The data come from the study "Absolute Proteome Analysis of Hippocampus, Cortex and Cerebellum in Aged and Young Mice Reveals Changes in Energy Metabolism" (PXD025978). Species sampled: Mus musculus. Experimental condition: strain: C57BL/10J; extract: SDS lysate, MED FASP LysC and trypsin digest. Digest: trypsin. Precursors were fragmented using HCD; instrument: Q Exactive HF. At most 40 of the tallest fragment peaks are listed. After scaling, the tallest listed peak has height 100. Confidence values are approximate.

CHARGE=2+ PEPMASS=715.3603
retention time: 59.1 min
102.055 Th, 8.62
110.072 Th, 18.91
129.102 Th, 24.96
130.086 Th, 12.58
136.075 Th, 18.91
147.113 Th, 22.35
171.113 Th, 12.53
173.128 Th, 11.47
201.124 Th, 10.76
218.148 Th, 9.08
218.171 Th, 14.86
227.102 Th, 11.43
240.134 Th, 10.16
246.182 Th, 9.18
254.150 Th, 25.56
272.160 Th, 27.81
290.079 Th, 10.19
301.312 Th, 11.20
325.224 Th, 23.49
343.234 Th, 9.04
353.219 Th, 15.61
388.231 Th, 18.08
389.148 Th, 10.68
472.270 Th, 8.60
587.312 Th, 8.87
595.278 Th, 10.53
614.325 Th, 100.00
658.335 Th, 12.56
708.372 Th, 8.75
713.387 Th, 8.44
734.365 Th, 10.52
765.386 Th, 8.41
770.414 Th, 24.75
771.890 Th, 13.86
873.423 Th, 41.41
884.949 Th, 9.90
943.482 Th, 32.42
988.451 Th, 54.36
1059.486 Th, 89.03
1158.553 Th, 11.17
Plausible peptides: {"LGTVADCGVPEARAA": "99%"}
Mods: none
Elemental formula: C59H100N18O21S
Calculated monoisotopic mass: 1428.7031 Da
Bonds covered: 9 of 14
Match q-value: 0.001
Protein match: Succinate-semialdehyde dehydrogenase, mitochondrial (Aldh5a1, Q8BWF0)
Labelled peaks: immonium E = 102.055 | b2 = 171.113 | internal TV-CO = 173.128 | internal TV = 201.124 | internal PE = 227.102 | b3-H2O = 254.150 | b3 = 272.160 | internal ADC = 290.079 | b4-H2O = 353.219 | y4 = 388.231 | internal VADC = 389.148 | y6 = 614.325 | y7 = 713.387 | y8 = 770.414 | y9 = 873.423 | y10 = 988.451 | y11 = 1059.486 | y12 = 1158.553